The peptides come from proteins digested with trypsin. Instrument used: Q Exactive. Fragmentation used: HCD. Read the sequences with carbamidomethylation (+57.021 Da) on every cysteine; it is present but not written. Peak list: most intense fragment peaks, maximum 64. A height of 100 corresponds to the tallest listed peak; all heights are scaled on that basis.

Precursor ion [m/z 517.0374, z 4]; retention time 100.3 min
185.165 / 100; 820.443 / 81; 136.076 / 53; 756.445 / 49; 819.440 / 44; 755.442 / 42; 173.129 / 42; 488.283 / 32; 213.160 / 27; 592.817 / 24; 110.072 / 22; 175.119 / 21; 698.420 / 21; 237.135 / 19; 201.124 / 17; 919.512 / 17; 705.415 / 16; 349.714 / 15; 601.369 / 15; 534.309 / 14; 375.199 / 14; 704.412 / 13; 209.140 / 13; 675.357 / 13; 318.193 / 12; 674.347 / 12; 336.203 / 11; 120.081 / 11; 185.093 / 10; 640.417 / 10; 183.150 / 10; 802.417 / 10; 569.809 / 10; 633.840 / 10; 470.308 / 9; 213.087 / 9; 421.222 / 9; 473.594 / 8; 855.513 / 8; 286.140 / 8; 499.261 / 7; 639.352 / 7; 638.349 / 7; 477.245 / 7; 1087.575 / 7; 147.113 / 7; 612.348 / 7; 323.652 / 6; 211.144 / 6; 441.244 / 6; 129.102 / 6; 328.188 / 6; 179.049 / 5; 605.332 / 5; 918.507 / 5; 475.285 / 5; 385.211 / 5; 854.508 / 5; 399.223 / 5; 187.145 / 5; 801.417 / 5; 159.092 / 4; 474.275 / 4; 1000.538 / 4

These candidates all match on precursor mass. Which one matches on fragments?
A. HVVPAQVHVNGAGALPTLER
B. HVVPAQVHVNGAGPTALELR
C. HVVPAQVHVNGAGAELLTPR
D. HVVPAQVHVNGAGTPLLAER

D
Ion matches (b and y): 6 for A, 7 for B, 6 for C and 11 for D.

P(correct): 99%
Marked peaks: 110.072 -> immonium H, 175.119 -> y1, 209.140 -> a2, 237.135 -> b2, 318.193 -> b3-H2O, 336.203 -> b3, 349.714 -> y6^2, 375.199 -> y3, 488.283 -> y4, 569.809 -> b11^2, 601.369 -> y5, 605.332 -> b12^2, 633.840 -> b13^2, 675.357 -> b14-H2O^2, 698.420 -> y6